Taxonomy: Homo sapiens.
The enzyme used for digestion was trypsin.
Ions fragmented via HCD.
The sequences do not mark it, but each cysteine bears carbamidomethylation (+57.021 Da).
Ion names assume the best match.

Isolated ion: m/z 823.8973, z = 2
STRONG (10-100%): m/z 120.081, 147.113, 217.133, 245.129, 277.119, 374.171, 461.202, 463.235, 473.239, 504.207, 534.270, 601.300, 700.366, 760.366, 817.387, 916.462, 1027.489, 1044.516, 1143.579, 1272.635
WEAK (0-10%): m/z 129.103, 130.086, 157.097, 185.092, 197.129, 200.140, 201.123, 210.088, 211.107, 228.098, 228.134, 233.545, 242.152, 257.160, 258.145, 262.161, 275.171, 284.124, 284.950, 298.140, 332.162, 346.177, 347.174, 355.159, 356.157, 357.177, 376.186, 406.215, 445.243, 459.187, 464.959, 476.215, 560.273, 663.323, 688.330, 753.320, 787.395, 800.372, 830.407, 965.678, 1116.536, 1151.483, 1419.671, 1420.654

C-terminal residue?
Lysine (K).

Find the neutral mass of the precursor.
Evaluating 2 × (m/z − 1.00728) gives 1645.780 Da.

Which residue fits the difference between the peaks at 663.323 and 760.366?
That is a gap of 97.043, so it matches proline (P) (residue mass 97.053).

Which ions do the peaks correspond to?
{"147.113": "y1", "275.171": "y2", "406.215": "y3", "463.235": "y4", "534.270": "y5", "663.323": "y6", "760.366": "y7", "817.387": "y8", "916.462": "y9", "1044.516": "y10", "1143.579": "y11", "1272.635": "y12", "228.098": "b2", "504.207": "b4", "830.407": "b7", "129.103": "y1-H2O", "130.086": "y1-NH3", "257.160": "y2-H2O", "258.145": "y2-NH3", "800.372": "y8-NH3", "1027.489": "y10-NH3", "210.088": "b2-H2O", "347.174": "a3", "476.215": "a4", "157.097": "int. VG", "200.140": "int. VQ-CO", "217.133": "int. PF-CO", "228.134": "int. VQ", "245.129": "int. PF", "277.119": "int. FE", "284.124": "int. GPE", "298.140": "int. PEA", "355.159": "int. GPEA", "357.177": "int. EVQ", "374.171": "int. PFE", "376.186": "int. FEV", "473.239": "int. PFEV", "601.300": "int. PFEVQ", "700.366": "int. PFEVQV", "120.081": "immonium F"}

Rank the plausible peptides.
(carb)-SPFEVQVGPEAGMQK (confidence 99%)